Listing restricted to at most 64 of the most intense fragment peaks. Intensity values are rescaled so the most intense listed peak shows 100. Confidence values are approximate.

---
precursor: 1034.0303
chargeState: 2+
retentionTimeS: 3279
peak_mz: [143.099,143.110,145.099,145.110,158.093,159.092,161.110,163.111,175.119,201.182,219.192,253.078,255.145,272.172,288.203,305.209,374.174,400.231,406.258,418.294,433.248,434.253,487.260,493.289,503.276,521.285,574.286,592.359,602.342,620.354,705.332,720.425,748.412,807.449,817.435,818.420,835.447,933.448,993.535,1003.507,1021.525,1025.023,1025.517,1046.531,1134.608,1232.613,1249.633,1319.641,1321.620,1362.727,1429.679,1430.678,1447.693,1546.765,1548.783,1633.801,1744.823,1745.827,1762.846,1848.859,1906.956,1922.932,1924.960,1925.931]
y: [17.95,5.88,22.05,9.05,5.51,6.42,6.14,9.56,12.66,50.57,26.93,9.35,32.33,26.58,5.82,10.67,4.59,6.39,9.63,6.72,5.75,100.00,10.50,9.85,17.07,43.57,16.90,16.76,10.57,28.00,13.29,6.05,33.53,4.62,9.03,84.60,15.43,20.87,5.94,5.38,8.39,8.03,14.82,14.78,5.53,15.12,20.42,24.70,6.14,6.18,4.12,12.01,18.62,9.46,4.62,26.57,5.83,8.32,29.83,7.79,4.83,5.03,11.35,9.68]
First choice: (+304.21)-ESVQSWLDLMSSQPR
Est. probability: 0.99
Modifications: an iTRAQ 8-plex tag on the N-terminus | Monoisotopic mass: 2066.0409 Da | Organism: Penaeus vannamei | Neutral mass: 2066.046 Da
Peak identities: 158.093 -> y1-17 | 159.092 -> imm(W) | 175.119 -> y1 | 255.145 -> y2-17 | 272.172 -> y2 | 400.231 -> y3 | 406.258 -> a1 | 434.253 -> b1 | 487.260 -> y4 | 493.289 -> a2 | 503.276 -> b2-18 | 521.285 -> b2 | 574.286 -> y5 | 592.359 -> a3 | 602.342 -> b3-18 | 620.354 -> b3 | 705.332 -> y6 | 748.412 -> b4 | 807.449 -> a5 | 817.435 -> b5-18 | 818.420 -> y7 | 835.447 -> b5 | 933.448 -> y8 | 993.535 -> a6 | 1003.507 -> b6-18 | 1021.525 -> b6 | 1025.023 -> prec-18^2+ | 1025.517 -> prec-17^2+ | 1046.531 -> y9 | 1134.608 -> b7 | 1232.613 -> y10 | 1249.633 -> b8 | 1319.641 -> y11 | 1362.727 -> b9 | 1429.679 -> y12-18 | 1430.678 -> y12-17 | 1447.693 -> y12 | 1546.765 -> y13 | 1633.801 -> y14

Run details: The sample was prepared from Penaeus vannamei. Sample details: material: hepatopancreas; treatment: white spot syndrome virus infection; time: 12 h post infection. Digestion enzyme: trypsin. Measured on Q Exactive HF.